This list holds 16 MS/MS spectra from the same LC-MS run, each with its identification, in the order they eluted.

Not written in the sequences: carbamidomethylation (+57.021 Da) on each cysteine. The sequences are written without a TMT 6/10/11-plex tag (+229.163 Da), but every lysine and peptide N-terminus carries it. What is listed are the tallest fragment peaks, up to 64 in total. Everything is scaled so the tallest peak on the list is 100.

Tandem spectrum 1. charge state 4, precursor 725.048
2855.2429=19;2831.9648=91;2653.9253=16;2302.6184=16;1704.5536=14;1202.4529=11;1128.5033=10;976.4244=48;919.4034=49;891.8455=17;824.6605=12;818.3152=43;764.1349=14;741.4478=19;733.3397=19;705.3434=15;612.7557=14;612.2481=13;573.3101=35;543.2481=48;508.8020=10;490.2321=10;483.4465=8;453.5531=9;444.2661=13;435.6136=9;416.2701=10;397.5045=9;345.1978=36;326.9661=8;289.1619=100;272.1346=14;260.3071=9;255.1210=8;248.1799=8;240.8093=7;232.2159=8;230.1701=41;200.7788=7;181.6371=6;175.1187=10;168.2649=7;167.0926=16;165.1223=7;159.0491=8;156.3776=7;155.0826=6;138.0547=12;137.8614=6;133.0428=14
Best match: DVECGEGHFCHDNQTCCRDNR with an M+2 precursor - 0.99
Chemical formula: C109[13C]4H172N39[15N]O42S4
Theoretical neutral mass: 2894.1540 Da
Explained intensity: 50%
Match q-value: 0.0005
Organism: Homo sapiens
Peaks accounted for:
mz,ion
289.16,y_2
919.40,b_6
976.42,b_7
818.32,y_12^2
230.17,whole tag
345.20,b_1
573.31,b_3
733.34,b_4
891.85,y_13^2
705.34,a_4
133.04,immonium C(cam)
272.13,y_2-17
612.25,y_9^2
444.27,b_2
175.12,y_1
416.27,a_2

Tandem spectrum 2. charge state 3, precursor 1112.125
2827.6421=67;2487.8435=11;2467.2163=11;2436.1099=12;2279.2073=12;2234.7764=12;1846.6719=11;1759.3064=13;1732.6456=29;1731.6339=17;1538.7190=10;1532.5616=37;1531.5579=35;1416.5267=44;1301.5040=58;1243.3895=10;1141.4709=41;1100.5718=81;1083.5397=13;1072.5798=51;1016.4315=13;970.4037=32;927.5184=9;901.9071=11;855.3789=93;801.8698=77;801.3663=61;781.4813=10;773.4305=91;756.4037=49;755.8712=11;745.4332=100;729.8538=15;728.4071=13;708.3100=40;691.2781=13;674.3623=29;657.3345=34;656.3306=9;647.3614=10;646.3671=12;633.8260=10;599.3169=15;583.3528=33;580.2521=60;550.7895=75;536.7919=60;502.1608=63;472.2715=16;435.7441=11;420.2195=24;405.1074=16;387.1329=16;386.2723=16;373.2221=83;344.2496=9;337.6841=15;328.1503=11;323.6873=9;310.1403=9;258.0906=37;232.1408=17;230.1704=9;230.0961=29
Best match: RQCVPTEPCEDAEDDCGNDFQCSTGR with an M+2 precursor - 0.99
Chemical formula: C127[13C]4H203N40[15N]O53S4
Theoretical neutral mass: 3331.3437 Da
Explained intensity: 76%
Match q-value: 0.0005
Organism: Homo sapiens
Peaks accounted for:
mz,ion
745.43,a_4
855.38,y_7
773.43,b_4
1100.57,b_7
801.87,b_11^2+i
550.79,b_7^2
502.16,internal-PCED
801.37,b_11^2
580.25,y_5
1301.50,y_11
1072.58,a_7
756.40,b_4-17
1416.53,y_12
1141.47,y_10
708.31,y_6
258.09,internal-PC
1532.56,y_13+i
1531.56,y_13
657.33,b_3-17
970.40,y_8
1732.65,y_15+i
674.36,b_3
230.10,internal-PC-28
420.22,y_4
232.14,y_2
1731.63,y_15
387.13,internal-EPC
405.11,internal-CED
386.27,b_1
337.68,b_3^2
599.32,b_8^2
1016.43,b_15^2
691.28,y_6-17
1083.54,b_7-17
646.37,a_3
435.74,b_5^2
1846.67,y_16
328.15,internal-PTE
310.14,internal-PTE-18
230.17,whole tag

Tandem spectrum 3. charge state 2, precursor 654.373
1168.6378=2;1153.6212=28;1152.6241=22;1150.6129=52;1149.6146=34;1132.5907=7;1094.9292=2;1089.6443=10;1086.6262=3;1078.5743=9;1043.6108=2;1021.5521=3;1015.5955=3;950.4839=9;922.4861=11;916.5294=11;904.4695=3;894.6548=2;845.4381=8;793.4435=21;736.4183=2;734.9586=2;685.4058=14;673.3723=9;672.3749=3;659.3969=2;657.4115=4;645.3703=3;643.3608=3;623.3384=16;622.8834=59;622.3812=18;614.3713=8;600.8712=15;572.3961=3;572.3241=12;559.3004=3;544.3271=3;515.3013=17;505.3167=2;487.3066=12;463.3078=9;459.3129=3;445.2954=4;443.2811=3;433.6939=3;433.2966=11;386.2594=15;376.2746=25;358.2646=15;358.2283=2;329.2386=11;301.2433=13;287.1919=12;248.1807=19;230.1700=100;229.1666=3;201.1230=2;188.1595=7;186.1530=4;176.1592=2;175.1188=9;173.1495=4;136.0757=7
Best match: GVEGLCSK - 0.99
Chemical formula: C50[13C]8H100N12[15N]2O17S
Theoretical neutral mass: 1306.7321 Da
Explained intensity: 42%
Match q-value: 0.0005
Organism: Homo sapiens
Peaks accounted for:
mz,ion
230.17,whole tag
376.27,y_1
793.44,y_5
515.30,b_3
623.34,y_3
358.26,a_2
386.26,b_2
685.41,b_5
487.31,a_3
287.19,b_1
572.32,b_4
922.49,y_6
463.31,y_2
845.44,b_6
657.41,a_5
445.30,y_2-18
645.37,parent-18^2
544.33,a_4
904.47,y_6-18
1021.55,y_7
736.42,y_4

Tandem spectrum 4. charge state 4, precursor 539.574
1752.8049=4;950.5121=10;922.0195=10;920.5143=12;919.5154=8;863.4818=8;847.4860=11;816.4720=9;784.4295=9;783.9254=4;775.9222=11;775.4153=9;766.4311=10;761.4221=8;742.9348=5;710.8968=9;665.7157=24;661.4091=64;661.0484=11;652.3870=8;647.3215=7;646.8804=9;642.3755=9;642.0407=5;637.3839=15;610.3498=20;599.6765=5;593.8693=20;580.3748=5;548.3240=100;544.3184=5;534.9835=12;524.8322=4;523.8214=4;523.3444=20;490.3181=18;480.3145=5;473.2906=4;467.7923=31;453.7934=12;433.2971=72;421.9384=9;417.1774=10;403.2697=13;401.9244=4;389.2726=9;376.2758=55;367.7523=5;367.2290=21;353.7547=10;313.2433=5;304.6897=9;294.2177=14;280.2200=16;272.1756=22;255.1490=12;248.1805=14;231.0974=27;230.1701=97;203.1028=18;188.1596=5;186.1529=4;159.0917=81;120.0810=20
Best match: KFAELRSPNEFK with an M+2 precursor - 0.99
Chemical formula: C91[13C]12H164N21[15N]3O25
Theoretical neutral mass: 2152.2613 Da
Explained intensity: 35%
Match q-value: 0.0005
Organism: Homo sapiens
Peaks accounted for:
mz,ion
230.17,whole tag
376.28,y_1
467.79,b_4^2
610.35,y_8^2
120.08,immonium F
523.34,y_2
593.87,b_6-17^2
637.38,b_7-17^2
294.22,b_1^2
403.27,b_3^2
775.92,y_11-17^2+i
766.43,y_4
950.51,y_6
784.43,y_11^2+i
775.42,y_11-17^2
652.39,y_3
863.48,y_5
544.32,b_10^3
367.75,b_2^2
742.93,b_9-17^2
401.92,b_6^3
783.93,y_11^2

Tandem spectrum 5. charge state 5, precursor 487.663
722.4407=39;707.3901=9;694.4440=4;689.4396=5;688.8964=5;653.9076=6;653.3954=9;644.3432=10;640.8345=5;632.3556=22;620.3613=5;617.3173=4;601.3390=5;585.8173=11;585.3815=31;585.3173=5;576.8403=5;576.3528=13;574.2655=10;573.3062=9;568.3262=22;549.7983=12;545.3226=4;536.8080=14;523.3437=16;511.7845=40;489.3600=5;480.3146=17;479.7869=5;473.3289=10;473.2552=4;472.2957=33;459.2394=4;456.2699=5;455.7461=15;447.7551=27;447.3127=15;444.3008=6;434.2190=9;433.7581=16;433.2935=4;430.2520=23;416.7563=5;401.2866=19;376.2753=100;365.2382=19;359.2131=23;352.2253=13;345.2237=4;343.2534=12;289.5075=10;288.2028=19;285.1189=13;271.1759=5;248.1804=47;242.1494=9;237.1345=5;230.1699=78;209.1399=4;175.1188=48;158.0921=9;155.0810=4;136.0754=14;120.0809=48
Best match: EILHHVNQAVRDM(ox)EDLLR with an M+1 precursor - 0.98
Chemical formula: C101[13C]4H174N31[15N]O32S
Theoretical neutral mass: 2432.2797 Da
Explained intensity: 37%
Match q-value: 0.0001
Organism: Homo sapiens
Peaks accounted for:
mz,ion
230.17,whole tag
175.12,y_1
722.44,b_4
472.30,b_2
585.38,b_3
359.21,b_1
430.25,b_5^2
288.20,y_2
401.29,y_3
536.81,b_7^2
585.82,y_10-64^2+i
158.09,y_1-17
444.30,a_2
271.18,y_2-17
585.32,y_10-64^2
479.79,b_6^2
617.32,y_10^2
694.44,a_4

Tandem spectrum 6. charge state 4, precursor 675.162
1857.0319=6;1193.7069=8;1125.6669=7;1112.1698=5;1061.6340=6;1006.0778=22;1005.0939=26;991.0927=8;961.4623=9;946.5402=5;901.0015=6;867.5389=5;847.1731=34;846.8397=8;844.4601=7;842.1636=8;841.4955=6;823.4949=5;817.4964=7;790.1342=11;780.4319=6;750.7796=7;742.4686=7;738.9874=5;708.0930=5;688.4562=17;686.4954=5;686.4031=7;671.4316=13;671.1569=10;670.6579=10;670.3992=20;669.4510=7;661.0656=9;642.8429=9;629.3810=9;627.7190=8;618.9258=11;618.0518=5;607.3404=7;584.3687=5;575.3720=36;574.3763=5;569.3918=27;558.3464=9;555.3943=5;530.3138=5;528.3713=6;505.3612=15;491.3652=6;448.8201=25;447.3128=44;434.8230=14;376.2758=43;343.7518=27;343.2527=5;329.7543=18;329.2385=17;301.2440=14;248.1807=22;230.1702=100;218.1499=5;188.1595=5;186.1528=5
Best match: VKPLLQVTRQEEELQAK with an M+1 precursor - 0.99
Chemical formula: C112[13C]12H213N28[15N]3O34
Theoretical neutral mass: 2695.6205 Da
Explained intensity: 68%
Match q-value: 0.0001
Organism: Homo sapiens
Peaks accounted for:
mz,ion
230.17,whole tag
447.31,y_2
376.28,y_1
575.37,y_3
343.75,b_2^2
569.39,b_6^2
1005.09,b_13^2
448.82,b_4^2
1006.08,y_15^2
670.40,b_13^3
688.46,y_4
329.24,b_1
505.36,b_5^2
301.24,a_1
671.43,y_4-17
618.93,b_7^2
790.13,y_16^3
670.66,parent-17^4
558.35,y_3-17
669.45,b_8^2
750.78,b_15^3
1125.67,b_15^2
844.46,y_12^2
817.50,y_5
780.43,y_11^2
901.00,y_13^2
1061.63,b_14^2
738.99,b_9-17^2
946.54,y_6
686.50,b_2
584.37,b_11^3
708.09,b_14^3
867.54,b_11-17^2

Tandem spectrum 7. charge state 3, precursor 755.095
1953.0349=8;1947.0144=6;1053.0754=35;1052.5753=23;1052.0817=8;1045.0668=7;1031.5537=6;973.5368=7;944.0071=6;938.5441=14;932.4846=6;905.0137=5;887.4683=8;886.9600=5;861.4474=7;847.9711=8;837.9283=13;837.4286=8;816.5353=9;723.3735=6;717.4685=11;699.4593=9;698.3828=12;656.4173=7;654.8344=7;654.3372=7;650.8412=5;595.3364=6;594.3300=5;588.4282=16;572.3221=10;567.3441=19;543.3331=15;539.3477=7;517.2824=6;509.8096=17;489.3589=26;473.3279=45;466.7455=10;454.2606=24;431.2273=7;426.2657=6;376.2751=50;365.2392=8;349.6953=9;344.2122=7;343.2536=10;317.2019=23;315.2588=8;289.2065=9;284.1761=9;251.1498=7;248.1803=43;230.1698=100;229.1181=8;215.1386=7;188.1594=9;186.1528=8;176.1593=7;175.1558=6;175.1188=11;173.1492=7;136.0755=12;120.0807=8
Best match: SHLMYAVREEVEVLK with an M+2 precursor - 0.99
Chemical formula: C96[13C]8H171N23[15N]2O28S
Theoretical neutral mass: 2260.2655 Da
Explained intensity: 53%
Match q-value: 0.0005
Peaks accounted for:
mz,ion
230.17,whole tag
376.28,y_1
489.36,y_2
454.26,b_2
317.20,b_1
567.34,b_3
588.43,y_3
837.93,b_12^2+i
698.38,b_4
136.08,immonium Y
717.47,y_4
466.75,b_6^2
816.54,y_5
699.46,y_4-18
289.21,a_1
349.70,b_4^2
284.18,b_3^2
887.47,b_13^2+i
847.97,y_12^2
837.43,b_12^2
861.45,b_5
539.35,a_3
431.23,b_5^2
426.27,a_2
723.37,b_10^2
932.48,b_6
1031.55,b_7
594.33,b_8^2
886.96,b_13^2

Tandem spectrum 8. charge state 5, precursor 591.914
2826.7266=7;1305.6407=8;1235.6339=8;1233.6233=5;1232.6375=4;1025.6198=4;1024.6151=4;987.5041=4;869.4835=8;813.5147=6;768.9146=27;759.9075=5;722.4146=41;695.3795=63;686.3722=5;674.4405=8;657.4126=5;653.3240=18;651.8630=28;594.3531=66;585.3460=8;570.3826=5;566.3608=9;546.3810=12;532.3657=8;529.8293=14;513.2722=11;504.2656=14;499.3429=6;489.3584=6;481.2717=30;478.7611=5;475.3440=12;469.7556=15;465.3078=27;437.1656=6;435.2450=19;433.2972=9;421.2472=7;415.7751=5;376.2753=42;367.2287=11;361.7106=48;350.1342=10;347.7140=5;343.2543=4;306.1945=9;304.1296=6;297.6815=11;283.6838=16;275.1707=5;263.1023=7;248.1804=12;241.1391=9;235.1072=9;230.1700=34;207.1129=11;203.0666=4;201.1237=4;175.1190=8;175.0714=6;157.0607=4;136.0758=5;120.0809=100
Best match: HNIQFSSFDIFSDEEVRQGLK with an M+1 precursor - 0.99
Chemical formula: C127[13C]8H206N32[15N]2O40
Theoretical neutral mass: 2953.5340 Da
Explained intensity: 82%
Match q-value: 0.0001
Organism: Homo sapiens
Peaks accounted for:
mz,ion
120.08,immonium F
594.35,b_3
695.38,y_10^2
361.71,b_4^2
376.28,y_1
722.41,b_4
230.17,whole tag
481.27,b_2
651.86,y_9^2
768.91,y_11^2
465.31,y_6^2
435.25,b_5^2
653.32,b_9^2
469.76,b_6-18^2
529.83,y_7^2
546.38,y_3
207.11,internal-FS-28
367.23,b_1
513.27,b_7-18^2
297.68,b_3^2
350.13,internal-SFD
241.14,b_2^2
566.36,a_3
235.11,internal-FS
869.48,b_5
585.35,y_8-18^2
674.44,y_4
1305.64,b_9
263.10,internal-FD
489.36,y_2
813.51,y_5-17
175.07,internal-SS
437.17,internal-SSFD
759.91,y_11-18^2
478.76,b_6^2
686.37,y_10-18^2
657.41,y_4-17
415.78,y_5^2
203.07,internal-SD
157.06,internal-SS-18

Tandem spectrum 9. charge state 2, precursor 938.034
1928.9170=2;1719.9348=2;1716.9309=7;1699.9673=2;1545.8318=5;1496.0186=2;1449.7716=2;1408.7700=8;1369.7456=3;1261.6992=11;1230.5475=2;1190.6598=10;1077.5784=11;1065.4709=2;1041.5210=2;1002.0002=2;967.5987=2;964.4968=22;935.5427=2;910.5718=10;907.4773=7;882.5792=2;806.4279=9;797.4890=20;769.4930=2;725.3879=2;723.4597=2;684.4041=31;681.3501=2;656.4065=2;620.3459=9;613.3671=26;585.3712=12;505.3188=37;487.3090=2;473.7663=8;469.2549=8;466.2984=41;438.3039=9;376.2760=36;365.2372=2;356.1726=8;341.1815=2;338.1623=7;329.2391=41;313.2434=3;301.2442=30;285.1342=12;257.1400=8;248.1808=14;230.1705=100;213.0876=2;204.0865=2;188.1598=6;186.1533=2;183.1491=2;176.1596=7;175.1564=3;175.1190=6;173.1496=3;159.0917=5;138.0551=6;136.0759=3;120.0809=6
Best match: VHFALLGTWDEK with an M+1 precursor - 0.99
Chemical formula: C83[13C]8H138N18[15N]2O22
Theoretical neutral mass: 1873.0504 Da
Explained intensity: 83%
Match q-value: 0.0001
Organism: Homo sapiens
Peaks accounted for:
mz,ion
230.17,whole tag
329.24,b_1
466.30,b_2
505.32,y_2
376.28,y_1
684.40,b_4
301.24,a_1
613.37,b_3
964.50,y_6
797.49,b_5
285.13,internal-HF
585.37,a_3
1077.58,y_7
1261.70,y_9
910.57,b_6
1190.66,y_8
438.30,a_2
620.35,y_3
806.43,y_4
257.14,internal-HF-28
1408.77,y_10
469.25,internal-HFAL
356.17,internal-HFA
907.48,y_5
120.08,immonium F
159.09,immonium W
1545.83,y_11
1369.75,b_10
967.60,b_7
769.49,a_5
487.31,y_2-18
656.41,a_4
882.58,a_6

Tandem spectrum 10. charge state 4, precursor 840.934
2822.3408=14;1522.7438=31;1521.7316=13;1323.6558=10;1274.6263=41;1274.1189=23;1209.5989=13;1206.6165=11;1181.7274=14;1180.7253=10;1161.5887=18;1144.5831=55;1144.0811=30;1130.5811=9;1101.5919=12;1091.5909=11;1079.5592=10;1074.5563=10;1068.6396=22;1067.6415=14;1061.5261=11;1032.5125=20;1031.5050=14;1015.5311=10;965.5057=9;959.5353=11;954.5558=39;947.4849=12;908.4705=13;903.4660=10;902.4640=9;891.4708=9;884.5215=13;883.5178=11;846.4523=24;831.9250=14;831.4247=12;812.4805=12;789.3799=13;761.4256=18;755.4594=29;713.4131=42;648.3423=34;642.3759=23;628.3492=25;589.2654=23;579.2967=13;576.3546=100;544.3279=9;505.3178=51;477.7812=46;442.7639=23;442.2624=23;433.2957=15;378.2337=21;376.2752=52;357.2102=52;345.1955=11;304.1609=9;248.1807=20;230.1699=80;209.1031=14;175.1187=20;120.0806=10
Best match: STTELGENLQELRDLTQEMEVHAEK with an M+2 precursor - 0.99
Chemical formula: C136[13C]8H238N36[15N]2O51S
Theoretical neutral mass: 3357.7128 Da
Explained intensity: 49%
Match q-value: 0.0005
Organism: Homo sapiens
Peaks accounted for:
mz,ion
576.35,y_3
230.17,whole tag
1144.58,b_18^2+i
357.21,y_4^2
376.28,y_1
505.32,y_2
713.41,y_4
1274.63,b_20^2+i
648.34,b_4
1144.08,b_18^2
1274.12,b_20^2
761.43,b_5
908.47,b_14^2
1209.60,b_19^2
947.48,b_7
812.48,y_5
1061.53,b_8
1206.62,y_18^2
1323.66,b_21^2
1015.53,b_16^2
1079.56,b_17^2

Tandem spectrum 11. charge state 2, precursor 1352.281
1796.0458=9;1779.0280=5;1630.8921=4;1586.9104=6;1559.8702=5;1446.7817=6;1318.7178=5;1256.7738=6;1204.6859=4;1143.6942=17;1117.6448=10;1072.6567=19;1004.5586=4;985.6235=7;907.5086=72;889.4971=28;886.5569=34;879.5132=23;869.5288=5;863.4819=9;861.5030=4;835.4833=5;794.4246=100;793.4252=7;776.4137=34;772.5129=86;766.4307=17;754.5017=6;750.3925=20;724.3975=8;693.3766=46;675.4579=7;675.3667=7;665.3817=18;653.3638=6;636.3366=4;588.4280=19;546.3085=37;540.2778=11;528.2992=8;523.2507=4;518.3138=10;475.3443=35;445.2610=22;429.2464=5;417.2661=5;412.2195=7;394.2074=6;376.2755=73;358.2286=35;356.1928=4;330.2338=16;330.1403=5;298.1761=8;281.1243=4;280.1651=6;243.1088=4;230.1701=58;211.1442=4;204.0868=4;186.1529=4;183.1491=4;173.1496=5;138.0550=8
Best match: QSTFTLPLSNQLASVNPSLVK with an M+1 precursor - 0.99
Chemical formula: C116[13C]8H206N28[15N]2O36
Theoretical neutral mass: 2701.5420 Da
Explained intensity: 90%
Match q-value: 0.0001
Organism: Homo sapiens
Peaks accounted for:
mz,ion
794.42,b_5
772.51,y_5
376.28,y_1
907.51,b_6
230.17,whole tag
693.38,b_4
546.31,b_3
358.23,b_1
475.34,y_2
776.41,b_5-18
886.56,y_6
889.50,b_6-18
879.51,a_6
445.26,b_2
588.43,y_3
1072.66,y_8
665.38,a_4
1143.69,y_9
766.43,a_5
330.23,a_1
540.28,internal-PLSNQ
1117.64,b_8
518.31,a_3
1796.05,y_15
298.18,internal-PLS
528.30,b_3-18
985.62,y_7
675.46,y_4
675.37,b_4-18
412.22,internal-PLSN
754.50,y_5-18
1256.77,y_10
1446.78,b_11
280.17,internal-PLS-18
653.36,internal-PLSNQL
1559.87,b_12
417.27,a_2
1318.72,b_10
869.53,y_6-17
330.14,internal-SNQ
1779.03,y_15-17
1004.56,b_7
183.15,internal-LP-28
211.14,internal-LP
1204.69,b_9
243.11,internal-NQ
356.19,internal-NQL
1630.89,b_13

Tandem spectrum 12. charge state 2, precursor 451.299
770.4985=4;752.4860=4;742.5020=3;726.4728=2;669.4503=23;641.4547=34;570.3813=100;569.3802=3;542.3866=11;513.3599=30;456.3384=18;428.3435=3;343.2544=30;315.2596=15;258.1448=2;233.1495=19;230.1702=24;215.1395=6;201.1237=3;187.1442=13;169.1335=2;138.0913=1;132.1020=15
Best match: LLGGVTI - 0.99
Chemical formula: C39[13C]4H77N8[15N]O11
Theoretical neutral mass: 900.5847 Da
Explained intensity: 94%
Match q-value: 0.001
Peaks accounted for:
mz,ion
570.38,b_4
641.45,a_5
343.25,b_1
513.36,b_3
230.17,whole tag
669.45,b_5
233.15,y_2
456.34,b_2
315.26,a_1
132.10,y_1
542.39,a_4
215.14,y_2-18
770.50,b_6
752.49,b_6-18
428.34,a_2
742.50,a_6
201.12,internal-VT
258.14,internal-GVT

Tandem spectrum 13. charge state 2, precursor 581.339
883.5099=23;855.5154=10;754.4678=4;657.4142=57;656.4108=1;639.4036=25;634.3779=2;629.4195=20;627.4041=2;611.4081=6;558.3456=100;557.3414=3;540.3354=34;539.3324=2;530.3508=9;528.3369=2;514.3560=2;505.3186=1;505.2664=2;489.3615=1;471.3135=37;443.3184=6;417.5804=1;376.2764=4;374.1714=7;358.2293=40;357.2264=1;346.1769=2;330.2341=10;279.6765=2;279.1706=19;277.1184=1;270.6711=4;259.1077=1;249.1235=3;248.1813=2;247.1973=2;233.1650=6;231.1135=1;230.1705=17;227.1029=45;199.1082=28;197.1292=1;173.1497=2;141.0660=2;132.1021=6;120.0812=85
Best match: QLSVPEFI - 0.99
Chemical formula: C52[13C]4H89N10[15N]O15
Theoretical neutral mass: 1160.6644 Da
Explained intensity: 92%
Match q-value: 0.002
Organism: Homo sapiens
Peaks accounted for:
mz,ion
558.35,b_3
120.08,immonium F
657.41,b_4
227.10,internal-PE
358.23,b_1
471.31,b_2
540.34,b_3-18
199.11,internal-PE-28
639.40,b_4-18
883.51,b_6
629.42,a_4
279.17,y_2
230.17,whole tag
855.52,a_6
330.23,a_1
530.35,a_3
374.17,internal-PEF
132.10,y_1
443.32,a_2
754.47,b_5
249.12,internal-EF-28
505.27,y_4
277.12,internal-EF
197.13,internal-VP
259.11,internal-EF-18

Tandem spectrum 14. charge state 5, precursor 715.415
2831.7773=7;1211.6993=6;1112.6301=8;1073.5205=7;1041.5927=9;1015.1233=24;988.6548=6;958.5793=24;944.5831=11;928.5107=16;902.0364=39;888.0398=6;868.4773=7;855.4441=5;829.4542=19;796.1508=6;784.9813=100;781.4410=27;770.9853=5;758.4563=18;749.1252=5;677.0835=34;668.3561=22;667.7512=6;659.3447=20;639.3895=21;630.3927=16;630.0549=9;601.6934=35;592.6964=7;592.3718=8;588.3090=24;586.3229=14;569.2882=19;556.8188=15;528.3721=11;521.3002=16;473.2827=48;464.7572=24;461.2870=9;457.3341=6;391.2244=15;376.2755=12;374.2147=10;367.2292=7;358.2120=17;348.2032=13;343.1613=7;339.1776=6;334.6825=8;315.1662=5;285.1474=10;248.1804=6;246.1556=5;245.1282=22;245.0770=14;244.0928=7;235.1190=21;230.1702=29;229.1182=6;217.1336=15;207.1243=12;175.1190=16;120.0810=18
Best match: HSDVLFLAVKPHIIPFILDEIGADVQAR with an M+1 precursor - 0.99
Chemical formula: C161[13C]8H269N39[15N]2O43
Theoretical neutral mass: 3571.0332 Da
Explained intensity: 87%
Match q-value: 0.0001
Organism: Homo sapiens
Peaks accounted for:
mz,ion
784.98,b_10^2
473.28,y_4
902.04,b_12^2
601.69,b_12^3
677.08,b_14^3
230.17,whole tag
781.44,b_5
588.31,y_5
958.58,b_13^2
464.76,b_6^2
1015.12,b_14^2
245.13,internal-PF
668.36,b_4
639.39,b_13^3
235.12,internal-PH
659.34,y_6
569.29,b_3
829.45,y_8
120.08,immonium F
758.46,b_16^3
358.21,internal-IPF
928.51,b_6
521.30,b_7^2
175.12,y_1
391.22,b_5^2
217.13,internal-PF-28
556.82,b_8^2
245.08,internal-DE
586.32,internal-PFILD
348.20,internal-PHI
207.12,internal-PH-28
528.37,internal-AVK
285.15,b_3^2
374.21,y_3
461.29,internal-PHII
1041.59,b_7
1112.63,b_8
334.68,b_4^2
367.23,b_1
244.09,internal-GAD
1073.52,y_10
343.16,internal-DVQ
796.15,b_17^3
1211.70,b_9
457.33,internal-VK
229.12,internal-LD
246.16,y_2

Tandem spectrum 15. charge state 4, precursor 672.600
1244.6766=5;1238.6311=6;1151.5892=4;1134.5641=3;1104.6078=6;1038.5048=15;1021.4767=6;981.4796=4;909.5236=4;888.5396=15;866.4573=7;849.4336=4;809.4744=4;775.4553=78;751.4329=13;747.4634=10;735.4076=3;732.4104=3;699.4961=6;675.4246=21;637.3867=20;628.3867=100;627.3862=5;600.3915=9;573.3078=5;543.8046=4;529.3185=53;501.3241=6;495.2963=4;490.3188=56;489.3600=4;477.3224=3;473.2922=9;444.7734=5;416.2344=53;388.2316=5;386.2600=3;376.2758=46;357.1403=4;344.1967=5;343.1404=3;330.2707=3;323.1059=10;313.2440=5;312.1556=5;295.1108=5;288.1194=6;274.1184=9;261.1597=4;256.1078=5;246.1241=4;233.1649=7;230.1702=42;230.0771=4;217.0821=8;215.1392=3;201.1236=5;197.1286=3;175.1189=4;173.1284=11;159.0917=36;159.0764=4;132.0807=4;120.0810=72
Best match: ADIVFLTDASWSIGDDNFNK with an M+1 precursor - 0.99
Chemical formula: C116[13C]8H186N26[15N]2O38
Theoretical neutral mass: 2685.3692 Da
Explained intensity: 85%
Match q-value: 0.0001
Organism: Homo sapiens
Peaks accounted for:
mz,ion
628.39,b_4
775.46,b_5
120.08,immonium F
490.32,y_2
529.32,b_3
416.23,b_2
376.28,y_1
230.17,whole tag
159.09,immonium W
637.39,y_3
1038.50,y_7
888.54,b_6
751.43,y_4
173.13,internal-SI-28
747.46,a_5
473.29,y_2-17
600.39,a_4
274.12,internal-SW
217.08,internal-TD
866.46,y_5
233.16,internal-FL-28
501.32,a_3
1021.48,y_7-17
1104.61,b_8
288.12,internal-TDA
1238.63,y_9
201.12,internal-SI
1244.68,b_10-18
256.11,internal-SW-18
261.16,internal-FL
1151.59,y_8
849.43,y_5-17
981.48,y_6
246.12,internal-SW-28
230.08,internal-DN
159.08,internal-AS
215.14,internal-LT
197.13,internal-LT-18
1134.56,y_8-17

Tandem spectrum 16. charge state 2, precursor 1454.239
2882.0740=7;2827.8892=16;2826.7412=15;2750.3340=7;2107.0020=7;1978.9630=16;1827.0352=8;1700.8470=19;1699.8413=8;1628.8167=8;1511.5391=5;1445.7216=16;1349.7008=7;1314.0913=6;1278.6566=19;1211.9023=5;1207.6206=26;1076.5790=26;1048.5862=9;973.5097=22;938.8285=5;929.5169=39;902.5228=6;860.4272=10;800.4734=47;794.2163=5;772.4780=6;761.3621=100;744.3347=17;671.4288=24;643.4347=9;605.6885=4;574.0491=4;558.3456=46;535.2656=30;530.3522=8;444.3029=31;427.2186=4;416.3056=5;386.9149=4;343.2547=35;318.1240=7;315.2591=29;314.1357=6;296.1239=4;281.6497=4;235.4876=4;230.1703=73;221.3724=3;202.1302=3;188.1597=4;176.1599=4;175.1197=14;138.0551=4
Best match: LTNLEEFMAANNNLELVPESLCR with an M+1 precursor - 0.99
Chemical formula: C122[13C]4H205N32[15N]O41S2
Theoretical neutral mass: 2905.4517 Da
Explained intensity: 84%
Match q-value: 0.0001
Organism: Homo sapiens
Peaks accounted for:
mz,ion
761.36,y_6
230.17,whole tag
800.47,b_5
558.35,b_3
929.52,b_6
343.25,b_1
444.30,b_2
535.27,y_4
315.26,a_1
1076.58,b_7
1207.62,b_8
671.43,b_4
973.51,y_8
1700.85,y_15+i
1278.66,b_9
744.33,y_6-17
1445.72,b_11-18
175.12,y_1
860.43,y_7
643.43,a_4
1048.59,a_7
1699.84,y_15
1628.82,y_14
530.35,a_3
318.12,y_2-17
1349.70,b_10
2107.00,y_18
772.48,a_5
314.14,internal-PES
416.31,a_2
296.12,internal-PES-18
427.22,internal-PESL

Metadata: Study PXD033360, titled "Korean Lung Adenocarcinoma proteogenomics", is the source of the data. Taxon: Homo sapiens. The sample: material: lung tissue; clinical group: never-smoker lung adenocarcinoma without EGFR or ALK alteration; extract: tryptic peptides, high-pH reversed-phase fraction, global proteome; fraction: 21. For digestion, trypsin was used. Acquired on Q Exactive with HCD.